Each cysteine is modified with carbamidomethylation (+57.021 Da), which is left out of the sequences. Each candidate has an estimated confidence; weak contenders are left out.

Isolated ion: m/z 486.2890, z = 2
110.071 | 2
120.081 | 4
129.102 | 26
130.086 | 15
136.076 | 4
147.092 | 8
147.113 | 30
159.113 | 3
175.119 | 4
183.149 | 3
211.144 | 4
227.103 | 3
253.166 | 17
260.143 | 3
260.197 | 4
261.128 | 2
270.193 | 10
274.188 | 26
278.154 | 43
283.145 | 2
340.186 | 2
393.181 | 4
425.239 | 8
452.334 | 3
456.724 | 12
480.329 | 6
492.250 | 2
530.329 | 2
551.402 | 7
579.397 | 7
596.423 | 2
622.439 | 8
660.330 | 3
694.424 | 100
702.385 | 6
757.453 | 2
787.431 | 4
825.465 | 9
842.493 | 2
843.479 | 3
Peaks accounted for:
147.113  y1 +K
278.154  y2 +M
393.181  y3 +D
492.250  y4 +V
702.385  y6 +PI
270.193  b2 +LR
480.329  b4 +PI
579.397  b5 +V
694.424  b6 +D
825.465  b7 +M
129.102  y1-H2O
130.086  y1-NH3
260.143  y2-H2O
261.128  y2-NH3
253.166  b2-NH3
452.334  a4
551.402  a5
183.149  int. PI-CO
211.144  int. PI
425.239  int. PIVD
Assignment: LRPIVDMK
Reliability: 0.99
Mods: none | Formula: C43H78N12O11S | Calculated monoisotopic mass: 970.5634 Da | Error: +0.1 ppm | Backbone bonds with an ion: 5 of 7 | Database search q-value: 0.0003 | Residues the ladder does not order: L1-R2, P3-I4

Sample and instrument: Digestion of the proteins employed trypsin. For these measurements the instrument was Orbitrap Exploris 480 and fragmentation was done by HCD.